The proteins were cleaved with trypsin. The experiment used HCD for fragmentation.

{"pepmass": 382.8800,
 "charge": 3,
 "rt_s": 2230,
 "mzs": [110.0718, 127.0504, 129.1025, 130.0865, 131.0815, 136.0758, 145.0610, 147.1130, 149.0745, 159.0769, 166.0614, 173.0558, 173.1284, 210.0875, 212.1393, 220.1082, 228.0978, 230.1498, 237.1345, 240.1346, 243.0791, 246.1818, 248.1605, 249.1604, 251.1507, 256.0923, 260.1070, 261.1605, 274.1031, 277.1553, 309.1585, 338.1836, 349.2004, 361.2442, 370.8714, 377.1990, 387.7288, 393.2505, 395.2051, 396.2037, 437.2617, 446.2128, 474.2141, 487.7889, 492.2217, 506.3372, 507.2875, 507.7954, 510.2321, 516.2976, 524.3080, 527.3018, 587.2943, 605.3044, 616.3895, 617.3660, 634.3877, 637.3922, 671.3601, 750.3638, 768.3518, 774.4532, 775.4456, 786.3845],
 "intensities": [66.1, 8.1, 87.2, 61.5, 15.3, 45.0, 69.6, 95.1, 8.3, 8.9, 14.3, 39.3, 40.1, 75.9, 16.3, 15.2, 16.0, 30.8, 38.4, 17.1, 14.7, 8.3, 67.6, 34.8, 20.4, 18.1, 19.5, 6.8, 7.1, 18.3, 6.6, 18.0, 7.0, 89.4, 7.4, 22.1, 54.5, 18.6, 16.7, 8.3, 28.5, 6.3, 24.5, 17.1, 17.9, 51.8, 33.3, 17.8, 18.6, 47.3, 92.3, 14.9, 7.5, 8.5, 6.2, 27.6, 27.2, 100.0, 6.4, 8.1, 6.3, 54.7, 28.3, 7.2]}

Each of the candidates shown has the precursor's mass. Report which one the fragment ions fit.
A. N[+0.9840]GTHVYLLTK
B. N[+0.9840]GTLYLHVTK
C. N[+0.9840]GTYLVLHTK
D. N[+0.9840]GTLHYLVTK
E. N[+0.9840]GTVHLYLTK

Answer: E, N[+0.9840]GTVHLYLTK. The matched b and y ions number 11 for A, 7 for B, 7 for C, 7 for D and 14 for E.

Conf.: very likely, 90%
Annotation: {"110.07": "imm H", "129.10": "y1-H2O", "130.09": "y1-NH3", "131.08": "internal GT-CO", "136.08": "imm Y", "145.06": "a2", "147.11": "y1", "159.08": "internal GT", "173.06": "b2", "230.15": "y2-H2O", "237.13": "internal VH", "248.16": "y2", "249.16": "internal LY-CO", "251.15": "internal HL", "256.09": "b3-H2O", "274.10": "b3", "277.16": "internal LY", "338.18": "internal TVH", "361.24": "y3", "377.20": "p-NH3^3", "387.73": "y6^2", "395.21": "internal GTVH", "437.26": "y7^2", "487.79": "y8^2", "492.22": "b5-H2O", "510.23": "b5", "516.30": "y9^2", "524.31": "y4", "527.30": "internal HLYL", "605.30": "b6-H2O", "637.39": "y5", "774.45": "y6", "786.38": "b7"}